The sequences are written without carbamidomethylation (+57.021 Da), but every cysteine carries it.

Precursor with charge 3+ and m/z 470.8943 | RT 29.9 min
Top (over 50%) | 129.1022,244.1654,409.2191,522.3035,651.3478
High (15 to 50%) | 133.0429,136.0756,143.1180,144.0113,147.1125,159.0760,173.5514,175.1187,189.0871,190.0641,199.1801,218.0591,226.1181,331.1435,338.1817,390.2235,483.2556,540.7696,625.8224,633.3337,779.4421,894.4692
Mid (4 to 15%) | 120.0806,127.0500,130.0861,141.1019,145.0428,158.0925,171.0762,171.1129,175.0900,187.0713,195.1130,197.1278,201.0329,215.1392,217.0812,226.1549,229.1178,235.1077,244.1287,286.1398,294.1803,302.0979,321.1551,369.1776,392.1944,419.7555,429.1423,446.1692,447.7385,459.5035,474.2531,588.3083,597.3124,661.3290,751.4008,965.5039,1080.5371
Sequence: CGLDADKELAYR
Conf.: almost certain, 99%
Alternative assignments: none
Mods: only the fixed ones
Chemical formula: C59H95N17O21S
Monoisotopic mass: 1409.6609 Da
Mass error: +0.1 ppm
Intensity explained: 65%
Measured neutral mass: 1409.661 Da
Stretches of unproven order: none
What each peak is: 175.12 y1, 338.18 y2, 409.22 y3, 522.30 y4, 651.35 y5, 779.44 y6, 390.22 y6²⁺, 894.47 y7, 447.74 y7²⁺, 965.50 y8, 483.26 y8²⁺, 1080.54 y9, 540.77 y9²⁺, 597.31 y10²⁺, 625.82 y11²⁺, 218.06 b2, 331.14 b3, 446.17 b4, 158.09 y1-NH3, 321.16 y2-NH3, 392.19 y3-NH3, 633.33 y5-H2O, 474.25 y8-H2O²⁺, 588.31 y10-H2O²⁺, 133.04 a1, 190.06 a2, 143.12 internal GL-CO, 159.08 internal DA-CO, 171.11 internal GL, 187.07 internal DA, 229.12 internal LD, 235.11 internal AY, 244.13 internal DK, 286.14 internal GLD, 302.10 internal DAD, 136.08 Imm-Y

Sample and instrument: Proteolysis was carried out with trypsin. Instrument: Orbitrap Fusion.